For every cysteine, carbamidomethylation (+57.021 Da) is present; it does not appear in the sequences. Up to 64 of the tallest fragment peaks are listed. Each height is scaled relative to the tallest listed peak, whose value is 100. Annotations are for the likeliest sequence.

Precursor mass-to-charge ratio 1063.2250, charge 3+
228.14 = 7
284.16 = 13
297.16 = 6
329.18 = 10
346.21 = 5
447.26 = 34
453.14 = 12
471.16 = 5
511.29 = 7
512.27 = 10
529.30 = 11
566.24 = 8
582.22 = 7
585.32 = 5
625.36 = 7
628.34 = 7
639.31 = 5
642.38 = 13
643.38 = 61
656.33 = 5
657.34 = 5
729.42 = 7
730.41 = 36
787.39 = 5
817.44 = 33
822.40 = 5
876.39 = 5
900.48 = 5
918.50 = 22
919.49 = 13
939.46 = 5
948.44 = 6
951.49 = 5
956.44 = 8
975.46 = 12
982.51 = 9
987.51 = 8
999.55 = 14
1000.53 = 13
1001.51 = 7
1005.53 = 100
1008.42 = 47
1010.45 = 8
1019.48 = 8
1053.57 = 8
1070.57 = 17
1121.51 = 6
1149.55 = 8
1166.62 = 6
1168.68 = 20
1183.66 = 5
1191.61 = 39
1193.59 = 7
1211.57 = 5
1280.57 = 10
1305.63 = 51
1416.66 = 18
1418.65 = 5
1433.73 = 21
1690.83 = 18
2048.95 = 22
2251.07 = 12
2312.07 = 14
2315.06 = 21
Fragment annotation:
346.21: y3
447.26: y4
643.38: y6
730.41: y7
817.44: y8
918.50: y9
1005.53: y10
1191.61: y11
1305.63: y12
1433.73: y13
1690.83: y16
529.30: b5
642.38: b6
729.42: b7
900.48: b9
999.55: b10
1070.57: b11
1183.66: b12
329.18: y3-NH3
987.51: y10-H2O
1416.66: y13-NH3
284.16: b3-H2O
511.29: b5-H2O
512.27: b5-NH3
625.36: b6-NH3
982.51: b10-NH3
1053.57: b11-NH3
1166.62: b12-NH3
228.14: internal LN
ID: LSTLNISGNVAINSLGSIQNWSTSSPVTQAK, probability 99%
Modified residues: none
Elemental formula: C137H227N39O48
Calculated mass: 3186.6521 Da
Precursor error: +0.3 ppm
Bonds covered: 18 of 30
Observed mass: 3186.653 Da

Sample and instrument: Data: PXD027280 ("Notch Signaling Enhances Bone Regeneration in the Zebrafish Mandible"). Sample source (organism): Danio rerio. Experimental condition: material: regenerating mandible tissue. Proteins were subjected to digestion with trypsin. Acquisition instrument: Q Exactive HF. These are deconvoluted peaks, so an ion of higher charge, the precursor included, can appear at its 1+ m/z.